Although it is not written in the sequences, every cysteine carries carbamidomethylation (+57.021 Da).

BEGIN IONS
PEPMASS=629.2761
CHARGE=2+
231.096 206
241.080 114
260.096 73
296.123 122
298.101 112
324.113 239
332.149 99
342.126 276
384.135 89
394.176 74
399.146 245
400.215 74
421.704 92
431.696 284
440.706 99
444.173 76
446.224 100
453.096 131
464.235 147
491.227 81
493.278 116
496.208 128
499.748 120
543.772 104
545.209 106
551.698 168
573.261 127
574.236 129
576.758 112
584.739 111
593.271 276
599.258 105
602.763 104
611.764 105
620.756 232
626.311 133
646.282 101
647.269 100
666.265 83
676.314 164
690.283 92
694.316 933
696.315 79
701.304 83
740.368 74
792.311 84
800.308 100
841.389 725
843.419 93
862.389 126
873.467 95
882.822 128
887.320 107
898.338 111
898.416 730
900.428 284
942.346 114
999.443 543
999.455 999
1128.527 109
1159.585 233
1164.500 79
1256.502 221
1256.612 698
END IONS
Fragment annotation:
464.235  y4
593.271  y5
694.316  y6
841.389  y7
898.416  y8
999.455  y9
1128.527  y10
446.224  y4-H2O
676.314  y6-H2O
440.706  y8-H2O++
491.227  y9-H2O++
241.080  b2-H2O
342.126  b3-H2O
399.146  b4-H2O
647.269  b6-H2O
231.096  a2
332.149  a3
620.756  parent-NH3++
Best hit: EETGFTEESTK - 99%
PTMs: none
Theoretical neutral mass: 1256.5408 Da
Intensity explained: 46%
Cleavages seen: 7 of 10
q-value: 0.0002
Protein: Stabilizer of axonemal microtubules 4 (Saxo4, Q148A4)
Residues: 203-213
Taxon: Mus musculus
Observed mass: 1256.538 Da
Residues the ladder does not order: E8-K11

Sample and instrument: Source species: Mus musculus. Sample details: material: sperm from caudal epididymis; time: 8 weeks old; multiplexed genotypes: Tmem232 knockout and wild type. Digestion: trypsin. Instrument for these spectra: timsTOF Pro. Fragment m/z values are singly charged equivalents where a charge could be assigned, and as recorded otherwise.